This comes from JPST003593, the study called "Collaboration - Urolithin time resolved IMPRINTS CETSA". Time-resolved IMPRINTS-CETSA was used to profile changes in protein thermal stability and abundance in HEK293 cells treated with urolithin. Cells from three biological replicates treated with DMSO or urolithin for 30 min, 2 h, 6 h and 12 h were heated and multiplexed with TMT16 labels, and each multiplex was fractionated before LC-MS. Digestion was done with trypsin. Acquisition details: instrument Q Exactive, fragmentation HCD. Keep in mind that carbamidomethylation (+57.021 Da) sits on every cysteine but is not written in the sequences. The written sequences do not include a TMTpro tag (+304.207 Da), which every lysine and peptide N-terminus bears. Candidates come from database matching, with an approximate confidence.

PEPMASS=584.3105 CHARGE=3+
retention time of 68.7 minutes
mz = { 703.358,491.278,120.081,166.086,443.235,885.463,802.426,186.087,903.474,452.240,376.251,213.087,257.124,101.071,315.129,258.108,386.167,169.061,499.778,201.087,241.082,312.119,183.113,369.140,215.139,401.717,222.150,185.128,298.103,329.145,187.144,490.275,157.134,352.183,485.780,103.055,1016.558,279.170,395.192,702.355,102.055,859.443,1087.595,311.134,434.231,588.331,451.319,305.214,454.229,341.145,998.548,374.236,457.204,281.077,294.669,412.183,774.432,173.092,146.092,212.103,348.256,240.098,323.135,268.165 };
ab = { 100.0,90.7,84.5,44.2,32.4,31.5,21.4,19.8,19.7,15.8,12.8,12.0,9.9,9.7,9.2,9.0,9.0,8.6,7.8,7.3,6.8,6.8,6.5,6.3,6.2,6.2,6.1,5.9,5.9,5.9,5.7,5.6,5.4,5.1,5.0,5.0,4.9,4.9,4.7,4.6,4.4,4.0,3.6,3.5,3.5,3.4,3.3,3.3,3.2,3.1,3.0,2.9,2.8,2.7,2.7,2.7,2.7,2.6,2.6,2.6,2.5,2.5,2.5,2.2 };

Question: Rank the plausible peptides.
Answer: ADPDVTLAGQEAIF
Confidence: near certain, 99%

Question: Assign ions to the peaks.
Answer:
101.07  imm Q
102.06  imm E
120.08  imm F
157.13  internal LA-28
166.09  y1
173.09  internal EA-28
185.13  internal LA
186.09  internal GQ
187.14  internal TL-28
201.09  internal EA
213.09  internal DP
215.14  internal TL
240.10  internal QE-18
257.12  internal AGQ
258.11  internal QE
279.17  y2
305.21  cleaved tag
311.13  internal QEA-18
315.13  internal GQE
329.15  internal QEA
348.26  a1
376.25  b1
386.17  internal AGQE
491.28  b2
588.33  b3
703.36  b4
774.43  a5
802.43  b5
885.46  b6-18
903.47  b6
998.55  b7-18
1016.56  b7
1087.60  b8

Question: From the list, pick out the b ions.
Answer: b1, b2, b3, b4, b5, b6, b7 and b8.